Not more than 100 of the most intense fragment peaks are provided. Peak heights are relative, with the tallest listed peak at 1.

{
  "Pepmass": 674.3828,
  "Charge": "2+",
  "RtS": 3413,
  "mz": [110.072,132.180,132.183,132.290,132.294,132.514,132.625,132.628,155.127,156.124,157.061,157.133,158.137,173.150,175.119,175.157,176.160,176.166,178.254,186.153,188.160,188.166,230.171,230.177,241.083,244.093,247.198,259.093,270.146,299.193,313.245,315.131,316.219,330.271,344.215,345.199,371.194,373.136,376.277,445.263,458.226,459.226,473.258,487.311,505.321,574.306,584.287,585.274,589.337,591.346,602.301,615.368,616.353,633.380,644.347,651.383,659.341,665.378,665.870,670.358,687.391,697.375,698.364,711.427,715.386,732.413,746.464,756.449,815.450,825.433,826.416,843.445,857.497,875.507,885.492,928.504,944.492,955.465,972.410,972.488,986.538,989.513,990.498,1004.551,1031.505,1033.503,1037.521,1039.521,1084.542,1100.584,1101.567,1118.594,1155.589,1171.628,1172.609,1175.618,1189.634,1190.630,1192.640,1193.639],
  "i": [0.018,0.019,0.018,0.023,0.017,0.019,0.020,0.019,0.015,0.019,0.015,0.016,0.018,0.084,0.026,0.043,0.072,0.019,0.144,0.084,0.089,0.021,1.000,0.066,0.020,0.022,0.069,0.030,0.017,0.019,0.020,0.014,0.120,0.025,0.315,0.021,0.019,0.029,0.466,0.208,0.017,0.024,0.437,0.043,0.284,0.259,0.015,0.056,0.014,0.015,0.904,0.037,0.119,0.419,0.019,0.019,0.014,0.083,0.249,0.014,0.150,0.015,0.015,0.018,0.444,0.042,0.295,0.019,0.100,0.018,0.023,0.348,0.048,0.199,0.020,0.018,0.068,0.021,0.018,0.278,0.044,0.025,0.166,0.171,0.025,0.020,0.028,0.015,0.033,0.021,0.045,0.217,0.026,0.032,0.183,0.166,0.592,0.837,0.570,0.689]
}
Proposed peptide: (tmt)-NEEIQEK(tmt)
ID confidence: 99%
Modified residues: a TMT 6/10/11-plex tag on the N-terminus and a TMT 6/10/11-plex tag on K7
Elemental formula: C52[13C]8H100N12[15N]2O20
Theoretical neutral mass: 1346.7447 Da
Precursor mass error: +4.7 ppm
Explained intensity: 59%
Bonds covered: 6 of 6
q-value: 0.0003
Source protein: Helicase domain protein (Dhaf_0637, B8FV56)
Residues: 212-218
Precursor neutral mass: 1346.751 Da
Order not shown by the fragments: none
Annotation: tag ion 230.171, EE-18 internal 241.083, EE internal 259.093, a1 316.219, b1 344.215, EIQ internal 371.194, y1 376.277, a2 445.263, b2 473.258, y2-18 487.311, y2 505.321, a3 574.306, b3-18 584.287, b3-17 585.274, b3 602.301, y3-18 615.368, y3-17 616.353, y3 633.380, p-18^2 665.378, p-17^2 665.870, a4 687.391, b4-18 697.375, b4-17 698.364, b4 715.386, y4 746.464, a5 815.450, b5-18 825.433, b5-17 826.416, b5 843.445, y5-18 857.497, y5 875.507, a6 944.492, b6-17 955.465, b6 972.488, y6-18 986.538, y6 1004.551

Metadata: The biological source of the sample is Desulfitobacterium hafniense DCB-2. Conditions of this sample: strain: DCB-2; material: cells; extract: OFF-Gel peptide fraction; fraction: 01. Protease used: trypsin. Recorded with HCD fragmentation (instrument: Orbitrap Fusion Lumos).